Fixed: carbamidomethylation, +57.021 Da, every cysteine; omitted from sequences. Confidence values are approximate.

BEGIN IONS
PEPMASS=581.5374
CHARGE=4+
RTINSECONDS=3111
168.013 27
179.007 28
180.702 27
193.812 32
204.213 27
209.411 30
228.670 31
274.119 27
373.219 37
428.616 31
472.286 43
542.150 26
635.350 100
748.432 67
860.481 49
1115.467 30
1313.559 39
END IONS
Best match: LSGDELHGEDPYYVLYVTPR
Match confidence: fairly confident
Modifications: none | Theoretical neutral mass: 2322.1168 Da | Bond coverage: 5 of 19 | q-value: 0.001 | Observed mass: 2322.120 Da
Matched peaks: 373.22 (y3), 472.29 (y4), 635.35 (y5), 748.43 (y6), 1313.56 (b12)

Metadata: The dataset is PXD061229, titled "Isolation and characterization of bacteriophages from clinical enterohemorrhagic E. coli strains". Phages purified on CsCl gradient, dialyzed, acetone precipitated, urea denatured, reduced/alkylated, C18 SPE cleanup, overnight trypsin digestion; nano-LC on C18 EasySpray column, 90 min gradient, DDA on Orbitrap Fusion Lumos. Sample details: organism: Escherichia phage; strain: phi315; material: CsCl-purified phage particles; shiga toxin gene: absent. Digestion enzyme: trypsin. For these measurements the instrument was Orbitrap Fusion Lumos and fragmentation was done by HCD.